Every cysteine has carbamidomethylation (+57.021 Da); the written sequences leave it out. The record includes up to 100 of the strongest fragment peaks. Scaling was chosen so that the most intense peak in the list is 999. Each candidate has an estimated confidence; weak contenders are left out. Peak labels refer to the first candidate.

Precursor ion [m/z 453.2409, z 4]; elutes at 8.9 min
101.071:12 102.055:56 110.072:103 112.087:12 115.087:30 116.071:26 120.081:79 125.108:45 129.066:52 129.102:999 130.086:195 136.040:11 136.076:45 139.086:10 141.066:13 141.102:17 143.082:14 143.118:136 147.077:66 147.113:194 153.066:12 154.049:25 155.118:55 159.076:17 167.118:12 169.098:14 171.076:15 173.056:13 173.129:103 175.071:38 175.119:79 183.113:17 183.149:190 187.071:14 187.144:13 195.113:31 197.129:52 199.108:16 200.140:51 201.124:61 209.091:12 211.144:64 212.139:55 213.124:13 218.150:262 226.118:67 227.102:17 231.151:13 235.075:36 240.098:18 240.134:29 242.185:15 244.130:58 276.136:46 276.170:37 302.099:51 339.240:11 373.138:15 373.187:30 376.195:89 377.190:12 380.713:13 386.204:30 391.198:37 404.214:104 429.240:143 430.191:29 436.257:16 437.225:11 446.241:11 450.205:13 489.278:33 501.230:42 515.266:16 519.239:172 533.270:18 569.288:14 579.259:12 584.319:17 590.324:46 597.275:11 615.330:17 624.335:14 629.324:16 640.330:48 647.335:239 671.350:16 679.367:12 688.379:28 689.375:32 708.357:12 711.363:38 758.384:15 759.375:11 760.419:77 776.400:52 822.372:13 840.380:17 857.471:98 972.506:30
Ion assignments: y1 at 147.113, y2 at 218.150, y4 at 404.214, y5 at 519.239, y6 at 647.335, y7 at 760.419, y7 2+ at 380.713, y8 at 857.471, y8 2+ at 429.240, y9 at 972.506, y11 2+ at 624.335, y12 2+ at 688.379, b2 at 201.124, y1-H2O at 129.102, y1-NH3 at 130.086, y2-H2O at 200.140, y4-H2O at 386.204, y5-H2O at 501.230, y6-H2O at 629.324, y11-H2O 2+ at 615.330, b2-H2O at 183.113, a2 at 173.129, int. DGE at 302.099, int. PLK at 339.240, int. DGEA at 373.138, int. FKD at 391.198, int. KDGE at 430.191, int. SSM[Oxidation]K at 450.205, int. PLKDGE at 640.330, E immonium at 102.055, F immonium at 120.081
Candidates:
* LSSM[Oxidation]KFKDPLKDGEAK	firm
PTMs: oxidation on M4
Share of listed intensity explained: 59%
Protein match: V-type proton ATPase catalytic subunit A (ATP6V1A, P38606)
Organism: Homo sapiens
Stretches of unproven order: L1-S2, S3-M4, F6-K7, G13-E14

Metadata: Sampled organism(s): Homo sapiens. Recorded for this sample: strain: HUVEC (primary human umbilical vein endothelial cells); material: endothelial cells; extract: cytoplasmic protein fraction; treatment: untreated control; method: Q Exactive, data-dependent acquisition, label-free. Proteins were digested with trypsin. Peptide fragmentation: HCD.